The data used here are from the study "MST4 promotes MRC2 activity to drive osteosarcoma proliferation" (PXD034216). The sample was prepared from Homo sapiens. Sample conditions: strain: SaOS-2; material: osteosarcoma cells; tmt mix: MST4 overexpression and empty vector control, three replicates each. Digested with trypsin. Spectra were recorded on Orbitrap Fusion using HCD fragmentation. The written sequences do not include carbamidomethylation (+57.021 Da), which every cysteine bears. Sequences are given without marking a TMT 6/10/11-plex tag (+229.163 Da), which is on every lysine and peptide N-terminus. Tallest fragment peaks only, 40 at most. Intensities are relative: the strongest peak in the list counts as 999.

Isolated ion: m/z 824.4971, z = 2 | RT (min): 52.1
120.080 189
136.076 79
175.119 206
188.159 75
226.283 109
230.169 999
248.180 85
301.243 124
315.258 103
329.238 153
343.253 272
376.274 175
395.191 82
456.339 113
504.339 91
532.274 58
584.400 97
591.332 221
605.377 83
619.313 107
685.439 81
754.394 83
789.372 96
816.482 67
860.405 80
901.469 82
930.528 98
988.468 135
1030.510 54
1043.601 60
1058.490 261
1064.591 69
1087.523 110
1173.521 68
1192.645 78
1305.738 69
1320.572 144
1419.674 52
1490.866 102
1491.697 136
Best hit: LLQTMNLTQK (prob. 0.99)
Modified residues: only the fixed ones | Elemental formula: C67[13C]8H132N16[15N]2O20S | Mass error: +0.1 ppm | Bond coverage: 9 of 9 | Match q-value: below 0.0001 | Neutral mass: 1646.980 Da | Stretches of unproven order: none
Assignments: y1+ at 376.274; y2+ at 504.339; y3+ at 605.377; y7+ at 1064.591; y8+ at 1192.645; y9+ at 1305.738; b1+ at 343.253; b2+ at 456.339; b3+ at 584.400; b4+ at 685.439; b5+ at 816.482; b6+ at 930.528; b7+ at 1043.601; a1+ at 315.258; tag ion at 230.169